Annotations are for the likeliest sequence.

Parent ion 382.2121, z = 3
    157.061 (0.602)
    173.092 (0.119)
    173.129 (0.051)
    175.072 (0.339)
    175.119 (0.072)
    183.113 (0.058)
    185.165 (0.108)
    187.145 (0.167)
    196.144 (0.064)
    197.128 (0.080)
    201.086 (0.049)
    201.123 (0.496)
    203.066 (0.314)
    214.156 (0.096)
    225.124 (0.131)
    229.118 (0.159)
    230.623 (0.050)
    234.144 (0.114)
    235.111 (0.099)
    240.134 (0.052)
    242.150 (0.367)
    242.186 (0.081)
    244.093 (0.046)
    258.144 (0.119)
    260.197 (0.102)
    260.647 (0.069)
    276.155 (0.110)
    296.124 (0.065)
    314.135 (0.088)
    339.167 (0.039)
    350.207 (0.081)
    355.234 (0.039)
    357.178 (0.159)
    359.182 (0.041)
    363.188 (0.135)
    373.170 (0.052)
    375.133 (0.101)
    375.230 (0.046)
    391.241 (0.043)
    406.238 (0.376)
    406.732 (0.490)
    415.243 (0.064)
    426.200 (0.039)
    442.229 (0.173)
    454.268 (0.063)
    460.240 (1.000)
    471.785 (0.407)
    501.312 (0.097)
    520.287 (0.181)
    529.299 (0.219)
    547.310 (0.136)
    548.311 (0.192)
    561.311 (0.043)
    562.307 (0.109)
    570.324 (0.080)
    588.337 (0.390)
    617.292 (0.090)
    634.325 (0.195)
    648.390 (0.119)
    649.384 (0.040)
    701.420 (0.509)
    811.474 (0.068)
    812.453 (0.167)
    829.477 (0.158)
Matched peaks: 276.155 is y2 +EK | 363.188 is y3 +S | 460.240 is y4 +P | 230.623 is y4++ | 588.337 is y5 +K | 701.420 is y6 +I | 829.477 is y7 +Q | 415.243 is y7++ | 471.785 is y8++ +L | 529.299 is y9++ +D | 203.066 is b2 +SD | 258.144 is y2-H2O | 173.092 is y3-H2O++ | 442.229 is y4-H2O | 570.324 is y5-H2O | 811.474 is y7-H2O | 812.453 is y7-NH3 | 406.238 is y7-H2O++ | 406.732 is y7-NH3++ | 426.200 is b4-H2O | 175.072 is a2 | 201.123 is int. DL-CO | 214.156 is int. LQ-CO | 229.118 is int. DL | 242.150 is int. LQ | 242.186 is int. IK | 296.124 is int. PSE-H2O | 314.135 is int. PSE | 355.234 is int. LQI | 357.178 is int. DLQ
Top candidate: SDLQIKPSEK
Confidence: 99%
Formula: C49H85N13O18
Calculated mass: 1143.6136 Da
Precursor error: +0.8 ppm
Backbone bonds with an ion: 8 of 9
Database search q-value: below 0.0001

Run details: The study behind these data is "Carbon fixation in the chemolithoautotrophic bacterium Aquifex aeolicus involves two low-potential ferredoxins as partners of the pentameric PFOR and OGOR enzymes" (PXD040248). organism=Aquifex aeolicus. Experimental condition: strain: VF5; material: cells; medium: SME mineral medium with thiosulfate under H2/CO2; time: late exponential phase; extract: total protein extract (5% SDS), S-Trap digestion. The protease here was trypsin. The peptide ions were fragmented by HCD; the mass spectrometer was Q Exactive.